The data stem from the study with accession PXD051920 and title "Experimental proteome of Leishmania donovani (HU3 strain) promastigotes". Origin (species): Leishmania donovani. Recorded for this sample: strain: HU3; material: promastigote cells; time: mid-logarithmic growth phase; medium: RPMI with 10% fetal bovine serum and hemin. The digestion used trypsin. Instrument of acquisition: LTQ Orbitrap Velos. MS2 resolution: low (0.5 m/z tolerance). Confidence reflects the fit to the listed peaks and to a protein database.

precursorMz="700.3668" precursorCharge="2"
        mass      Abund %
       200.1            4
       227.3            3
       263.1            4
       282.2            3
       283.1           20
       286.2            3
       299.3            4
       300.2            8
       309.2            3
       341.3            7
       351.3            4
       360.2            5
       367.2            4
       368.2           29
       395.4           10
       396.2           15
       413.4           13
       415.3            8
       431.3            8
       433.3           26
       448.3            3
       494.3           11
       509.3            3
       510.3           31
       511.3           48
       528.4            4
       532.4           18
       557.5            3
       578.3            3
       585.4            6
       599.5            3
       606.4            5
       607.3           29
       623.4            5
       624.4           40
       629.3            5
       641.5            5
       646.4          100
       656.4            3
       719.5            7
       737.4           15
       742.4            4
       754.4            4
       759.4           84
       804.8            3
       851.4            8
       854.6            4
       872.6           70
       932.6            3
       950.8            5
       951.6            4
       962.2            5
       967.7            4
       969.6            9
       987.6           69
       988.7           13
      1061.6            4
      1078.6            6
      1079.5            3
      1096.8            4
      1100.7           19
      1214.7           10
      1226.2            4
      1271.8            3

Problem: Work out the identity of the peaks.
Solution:
- 433.3: y(3)
- 532.4: y(4)
- 646.4: y(5)
- 759.4: y(6)
- 872.6: y(7)
- 987.6: y(8)
- 494.3: y(8)²⁺
- 1100.7: y(9)
- 1214.7: y(10)
- 1271.8: y(11)
- 300.2: b(3)
- 413.4: b(4)
- 528.4: b(5)
- 641.5: b(6)
- 754.4: b(7)
- 967.7: b(9)
- 1096.8: b(10)
- 286.2: y(2)-H2O
- 415.3: y(3)-H2O
- 629.3: y(5)-NH3
- 854.6: y(7)-H2O
- 969.6: y(8)-H2O
- 282.2: b(3)-H2O
- 283.1: b(3)-NH3
- 395.4: b(4)-H2O
- 396.2: b(4)-NH3
- 510.3: b(5)-H2O
- 511.3: b(5)-NH3
- 623.4: b(6)-H2O
- 624.4: b(6)-NH3
- 737.4: b(7)-NH3
- 1078.6: b(10)-H2O
- 988.7: y(8) isotope
- 1079.5: b(10)-H2O isotope

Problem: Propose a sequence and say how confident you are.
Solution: QGNIDLINVEER 0.99

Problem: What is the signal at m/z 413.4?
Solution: m/z 413.4 is identified as b(4), representing the first 4 residues (QGNI), charge 1+.

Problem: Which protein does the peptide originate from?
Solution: 40S ribosomal protein S12 (CGC20_17345, A0A3S5H6N5), residues 83 to 94.